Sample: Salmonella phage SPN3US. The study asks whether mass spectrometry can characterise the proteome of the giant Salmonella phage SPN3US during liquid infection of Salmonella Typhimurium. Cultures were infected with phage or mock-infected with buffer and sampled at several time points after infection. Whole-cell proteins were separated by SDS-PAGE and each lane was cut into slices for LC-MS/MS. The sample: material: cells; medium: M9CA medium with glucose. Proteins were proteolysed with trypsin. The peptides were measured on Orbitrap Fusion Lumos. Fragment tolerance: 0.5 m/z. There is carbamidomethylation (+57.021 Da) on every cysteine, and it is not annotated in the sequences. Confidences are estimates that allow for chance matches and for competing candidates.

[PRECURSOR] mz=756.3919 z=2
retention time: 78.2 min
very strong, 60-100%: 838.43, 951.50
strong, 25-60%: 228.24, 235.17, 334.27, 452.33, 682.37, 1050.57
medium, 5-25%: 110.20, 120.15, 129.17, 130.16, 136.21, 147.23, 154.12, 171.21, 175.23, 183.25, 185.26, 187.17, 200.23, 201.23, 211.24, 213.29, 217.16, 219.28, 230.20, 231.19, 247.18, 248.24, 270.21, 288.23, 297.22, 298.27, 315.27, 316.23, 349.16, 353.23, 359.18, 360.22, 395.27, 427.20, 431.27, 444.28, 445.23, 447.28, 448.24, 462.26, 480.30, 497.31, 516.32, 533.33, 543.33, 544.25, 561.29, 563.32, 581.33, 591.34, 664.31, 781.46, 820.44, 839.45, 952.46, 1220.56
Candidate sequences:
* LNSM(ox)VIGVTEGFTK	near certain
Modifications: oxidation on M4
Mass error: -0.6 ppm
Explained intensity: 60%
Backbone bonds with an ion: 12 of 13
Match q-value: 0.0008
Observed mass: 1510.769 Da
Residues the ladder does not order: L1-N2
Assignments:
838.43	y8
951.50	y9
682.37	y6
452.33	y4
228.24	b2
1050.57	y10
248.24	y2
315.27	b3
129.17	y1-H2O
444.28	b4-H2O
581.33	y5
462.26	b4
211.24	b2-NH3
297.22	b3-H2O
395.27	y3
120.15	imm. F
147.23	y1
781.46	y7
200.23	a2
839.45	y8+i
561.29	b5
563.32	y5-H2O
544.25	b5-NH3
230.20	y2-H2O
533.33	a5
543.33	b5-H2O
952.46	y9+i
820.44	y8-H2O